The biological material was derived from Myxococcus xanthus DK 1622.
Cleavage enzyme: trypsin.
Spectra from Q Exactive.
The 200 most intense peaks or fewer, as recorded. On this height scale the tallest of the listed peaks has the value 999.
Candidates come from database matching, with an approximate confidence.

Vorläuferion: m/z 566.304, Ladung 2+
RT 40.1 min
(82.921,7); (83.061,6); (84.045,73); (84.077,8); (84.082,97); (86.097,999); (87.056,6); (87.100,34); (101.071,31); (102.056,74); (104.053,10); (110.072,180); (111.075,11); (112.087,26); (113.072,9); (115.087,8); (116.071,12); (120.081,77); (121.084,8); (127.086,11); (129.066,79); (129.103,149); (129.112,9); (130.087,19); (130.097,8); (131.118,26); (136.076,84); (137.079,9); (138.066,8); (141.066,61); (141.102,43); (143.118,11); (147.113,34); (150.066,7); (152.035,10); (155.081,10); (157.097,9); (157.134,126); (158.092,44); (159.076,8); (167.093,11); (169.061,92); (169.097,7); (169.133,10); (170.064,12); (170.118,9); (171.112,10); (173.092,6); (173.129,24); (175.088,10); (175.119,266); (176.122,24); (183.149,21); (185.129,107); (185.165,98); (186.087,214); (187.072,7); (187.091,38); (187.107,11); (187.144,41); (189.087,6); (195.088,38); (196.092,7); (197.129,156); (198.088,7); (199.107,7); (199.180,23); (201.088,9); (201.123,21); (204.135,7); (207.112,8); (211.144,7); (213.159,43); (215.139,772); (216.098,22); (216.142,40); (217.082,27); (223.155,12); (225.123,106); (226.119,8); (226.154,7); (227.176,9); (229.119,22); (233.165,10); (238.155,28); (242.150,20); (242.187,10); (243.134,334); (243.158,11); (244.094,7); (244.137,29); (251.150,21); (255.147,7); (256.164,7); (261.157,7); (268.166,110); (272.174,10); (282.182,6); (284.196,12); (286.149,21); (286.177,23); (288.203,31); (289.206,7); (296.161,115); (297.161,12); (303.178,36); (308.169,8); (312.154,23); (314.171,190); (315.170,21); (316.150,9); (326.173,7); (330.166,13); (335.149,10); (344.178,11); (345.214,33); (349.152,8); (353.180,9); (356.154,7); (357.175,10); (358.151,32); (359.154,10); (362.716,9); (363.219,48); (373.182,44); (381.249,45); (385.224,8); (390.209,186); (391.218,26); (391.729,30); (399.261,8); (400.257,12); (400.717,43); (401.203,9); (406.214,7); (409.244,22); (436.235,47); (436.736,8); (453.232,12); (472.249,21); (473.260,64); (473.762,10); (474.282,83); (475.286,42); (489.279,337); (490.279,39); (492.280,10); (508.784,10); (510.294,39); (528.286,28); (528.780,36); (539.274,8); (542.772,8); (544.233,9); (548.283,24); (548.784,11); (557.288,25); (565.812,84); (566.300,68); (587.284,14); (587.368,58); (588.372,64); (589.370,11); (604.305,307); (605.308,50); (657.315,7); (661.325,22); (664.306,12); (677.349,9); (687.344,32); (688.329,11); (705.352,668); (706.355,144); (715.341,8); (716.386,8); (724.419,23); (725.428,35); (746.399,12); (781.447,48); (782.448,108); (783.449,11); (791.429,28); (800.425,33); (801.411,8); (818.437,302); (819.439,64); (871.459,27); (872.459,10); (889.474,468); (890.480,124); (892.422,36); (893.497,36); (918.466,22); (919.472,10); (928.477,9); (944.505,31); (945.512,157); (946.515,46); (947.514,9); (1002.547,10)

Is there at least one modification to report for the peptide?
Modifications to report: none.

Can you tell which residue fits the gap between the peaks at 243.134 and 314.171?
The match is alanine (A): gap 71.037, residue mass 71.037.

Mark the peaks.
175.119  y1
303.178  y2
390.209  y3
489.279  y4
604.305  y5
705.352  y6
353.180  y6²⁺
818.437  y7
889.474  y8
243.134  b2
314.171  b3
158.092  y1-NH3
286.149  y2-NH3
373.182  y3-NH3
472.249  y4-NH3
587.284  y5-NH3
687.344  y6-H2O
688.329  y6-NH3
344.178  y6-H2O²⁺
800.425  y7-H2O
801.411  y7-NH3
400.717  y7-H2O²⁺
871.459  y8-H2O
436.235  y8-H2O²⁺
225.123  b2-H2O
296.161  b3-H2O
409.244  b4-H2O
510.294  b5-H2O
102.056  a1
215.139  a2
286.177  a3
157.134  internal LA-CO
169.097  internal VS-H2O
185.129  internal LA
187.107  internal VS
189.087  internal TD-CO
198.088  internal SQ-H2O
216.098  internal SQ
217.082  internal TD
312.154  internal LTD-H2O
316.150  internal TDV
330.166  internal LTD
399.261  internal LALT
401.203  internal ALTD
84.045  immonium E-H2O
86.097  immonium L/I
101.071  immonium Q
112.087  immonium R-NH3
129.112  immonium R
87.100  immonium L/I 13C
176.122  y1 13C
216.142  a2 13C
244.137  b2 13C
297.161  b3-H2O 13C
436.736  y8-H2O²⁺ 13C
490.279  y4 13C
605.308  y5 13C
706.355  y6 13C
819.439  y7 13C
872.459  y8-H2O 13C
890.480  y8 13C

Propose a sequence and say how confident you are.
ELALTDVSQR, 99%

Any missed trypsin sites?
None.